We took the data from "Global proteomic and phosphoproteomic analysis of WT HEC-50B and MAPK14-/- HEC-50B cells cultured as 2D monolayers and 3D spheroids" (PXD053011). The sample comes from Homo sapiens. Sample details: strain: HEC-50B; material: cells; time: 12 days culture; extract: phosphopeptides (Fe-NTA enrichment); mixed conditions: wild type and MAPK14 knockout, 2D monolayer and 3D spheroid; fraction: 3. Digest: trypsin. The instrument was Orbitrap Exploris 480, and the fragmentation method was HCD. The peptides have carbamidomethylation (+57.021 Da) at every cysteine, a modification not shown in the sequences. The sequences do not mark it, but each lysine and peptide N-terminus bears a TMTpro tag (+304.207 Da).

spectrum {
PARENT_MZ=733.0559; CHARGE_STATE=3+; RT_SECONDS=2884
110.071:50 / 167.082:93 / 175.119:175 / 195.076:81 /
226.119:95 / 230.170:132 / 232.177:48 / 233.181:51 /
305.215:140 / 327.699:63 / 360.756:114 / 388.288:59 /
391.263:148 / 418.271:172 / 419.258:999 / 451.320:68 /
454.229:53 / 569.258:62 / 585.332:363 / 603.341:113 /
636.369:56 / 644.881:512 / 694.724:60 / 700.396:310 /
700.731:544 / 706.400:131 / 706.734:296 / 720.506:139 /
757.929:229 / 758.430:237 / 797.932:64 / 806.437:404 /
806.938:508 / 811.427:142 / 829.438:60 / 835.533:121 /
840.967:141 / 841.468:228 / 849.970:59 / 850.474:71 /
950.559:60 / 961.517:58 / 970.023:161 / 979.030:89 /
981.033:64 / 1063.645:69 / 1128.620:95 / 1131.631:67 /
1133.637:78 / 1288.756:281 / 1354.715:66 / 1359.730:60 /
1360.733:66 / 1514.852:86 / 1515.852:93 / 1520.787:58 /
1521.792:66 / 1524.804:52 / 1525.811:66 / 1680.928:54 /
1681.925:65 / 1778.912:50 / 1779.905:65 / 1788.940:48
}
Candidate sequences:
1. NPS[+79.9663]PEPQLDDIKR (0.99)
Formula: C80[13C]14H156N21[15N]4O32P; Monoisotopic mass: 2196.1437 Da; Error: +1.0 ppm; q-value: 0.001; Precursor neutral mass: 2196.146 Da; Termini: one end was not made by the enzyme; Residues whose order the peaks leave open: P2-S3, P4-E5, P6-Q7, I11-K12
Annotated peaks:
175.119	y1
226.119	int(PQ)
305.215	tag ion
360.756	y3^2+
391.263	a1
418.271	y4^2+
419.258	b1
454.229	int(PQLD)
569.258	int(PQLDD)
585.332	b3-H3PO4
636.369	y8-NH3^2+
644.881	y8^2+
700.396	prec-H3PO4^3+
700.731	prec-H3PO4^3+ M+1
720.506	y3
757.929	y10^2+
758.430	y10^2+ M+1
811.427	b5-H3PO4
835.533	y4
840.967	y12-H3PO4^2+
841.468	y12-H3PO4^2+ M+1
950.559	y5
1063.645	y6
1288.756	y8
1514.852	y10
1515.852	y10 M+1
1680.928	y12-H3PO4
1681.925	y12-H3PO4 M+1
1778.912	y12
1779.905	y12 M+1